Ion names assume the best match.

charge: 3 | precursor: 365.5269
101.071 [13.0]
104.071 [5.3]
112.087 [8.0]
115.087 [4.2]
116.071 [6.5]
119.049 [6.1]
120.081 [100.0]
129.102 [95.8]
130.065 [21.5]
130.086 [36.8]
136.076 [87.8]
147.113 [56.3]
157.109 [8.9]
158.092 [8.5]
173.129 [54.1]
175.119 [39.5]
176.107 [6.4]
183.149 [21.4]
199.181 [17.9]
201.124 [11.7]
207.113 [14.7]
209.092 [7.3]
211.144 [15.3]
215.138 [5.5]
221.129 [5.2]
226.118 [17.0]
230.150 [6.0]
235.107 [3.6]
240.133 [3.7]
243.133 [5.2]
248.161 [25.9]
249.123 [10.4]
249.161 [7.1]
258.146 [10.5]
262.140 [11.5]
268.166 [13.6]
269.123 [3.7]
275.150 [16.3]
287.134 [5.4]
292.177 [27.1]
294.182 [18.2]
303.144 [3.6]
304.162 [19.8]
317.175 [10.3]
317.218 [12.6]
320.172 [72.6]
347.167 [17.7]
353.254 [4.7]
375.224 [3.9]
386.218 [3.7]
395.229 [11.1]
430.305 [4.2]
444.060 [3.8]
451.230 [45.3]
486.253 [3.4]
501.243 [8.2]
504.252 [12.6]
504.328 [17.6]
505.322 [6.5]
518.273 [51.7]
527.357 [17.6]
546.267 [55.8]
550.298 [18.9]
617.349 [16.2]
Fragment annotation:
y1 +K	147.113
y2 +T	248.161
y3 +F	395.229
b3 +KAW	386.218
b4 +D	501.243
y1-H2O	129.102
y1-NH3	130.086
y2-H2O	230.150
y2-NH3^2	116.071
imm. Q	101.071
imm. F	120.081
Likeliest peptide: KAWDQAFTK (very high)
Mods: none; Formula: C51H75N13O14; Precursor error: +2.9 ppm; Matched intensity: 29%; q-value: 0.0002; Neutral mass: 1093.559 Da; Order not fixed by the main ion series: K1-W3, Q5-A6

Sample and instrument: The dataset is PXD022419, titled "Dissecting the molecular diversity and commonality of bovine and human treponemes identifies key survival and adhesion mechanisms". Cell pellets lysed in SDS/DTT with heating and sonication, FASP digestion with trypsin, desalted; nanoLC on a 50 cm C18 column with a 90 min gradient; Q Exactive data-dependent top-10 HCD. Conditions of this sample: material: cell pellet. Proteins were proteolysed with trypsin. Spectra were acquired on Q Exactive.